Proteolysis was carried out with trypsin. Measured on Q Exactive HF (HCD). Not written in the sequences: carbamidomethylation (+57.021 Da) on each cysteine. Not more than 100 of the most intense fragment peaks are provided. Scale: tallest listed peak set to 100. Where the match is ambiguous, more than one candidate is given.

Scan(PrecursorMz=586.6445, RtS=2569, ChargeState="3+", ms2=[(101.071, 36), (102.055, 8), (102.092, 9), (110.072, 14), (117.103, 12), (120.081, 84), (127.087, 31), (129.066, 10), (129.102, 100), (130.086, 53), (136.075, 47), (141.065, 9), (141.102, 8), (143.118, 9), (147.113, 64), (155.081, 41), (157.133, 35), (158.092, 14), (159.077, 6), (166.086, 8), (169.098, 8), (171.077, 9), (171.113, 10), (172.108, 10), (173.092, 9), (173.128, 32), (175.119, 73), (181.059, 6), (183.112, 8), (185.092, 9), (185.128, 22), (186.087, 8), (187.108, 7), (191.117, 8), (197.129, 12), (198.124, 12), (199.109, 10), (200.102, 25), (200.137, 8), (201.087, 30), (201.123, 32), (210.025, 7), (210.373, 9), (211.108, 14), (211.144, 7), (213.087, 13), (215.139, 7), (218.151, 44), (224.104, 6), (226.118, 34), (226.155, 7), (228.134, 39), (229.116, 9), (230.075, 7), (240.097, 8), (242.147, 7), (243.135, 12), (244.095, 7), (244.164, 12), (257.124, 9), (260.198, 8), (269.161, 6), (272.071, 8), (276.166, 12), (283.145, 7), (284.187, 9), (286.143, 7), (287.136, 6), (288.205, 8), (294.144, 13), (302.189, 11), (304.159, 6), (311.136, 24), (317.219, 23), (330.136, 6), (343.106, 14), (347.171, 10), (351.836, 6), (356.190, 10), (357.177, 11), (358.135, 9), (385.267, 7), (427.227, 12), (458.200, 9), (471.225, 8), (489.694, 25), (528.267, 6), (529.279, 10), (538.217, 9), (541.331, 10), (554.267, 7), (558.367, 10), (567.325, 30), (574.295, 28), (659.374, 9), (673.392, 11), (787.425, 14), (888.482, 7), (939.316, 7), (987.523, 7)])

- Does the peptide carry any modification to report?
  Negative.

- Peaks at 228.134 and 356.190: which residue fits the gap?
  The distance between the peaks is 128.056, which fits the residue mass of glutamine (Q), 128.059.

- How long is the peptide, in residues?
  It has 17 residues.

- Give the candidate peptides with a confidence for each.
  #1 VQQAFPGAATNDQLVAK	99%

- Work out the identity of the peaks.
  y1 at 147.11, y2 at 218.15, y3 at 317.22, y5 at 558.37, y6 at 673.39, y7 at 787.43, y8 at 888.48, b2 at 228.13, b3 at 356.19, b4 at 427.23, b5 at 574.30, y1-H2O at 129.10, y1-NH3 at 130.09, y2-NH3 at 201.12, y5-NH3 at 541.33, b2-NH3 at 211.11, a2 at 200.14, int. GAA at 200.10, int. PGA at 226.12, int. ATN at 287.14, int. QAF at 347.17, int. DQL at 357.18, int. NDQ at 358.14, immonium Q at 101.07, immonium F at 120.08

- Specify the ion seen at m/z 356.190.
  The peak at m/z 356.190 is assigned to b3, which represents the first 3 residues (VQQ), charge 1+.

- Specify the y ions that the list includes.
  y1, y2, y3, y5, y6, y7 and y8.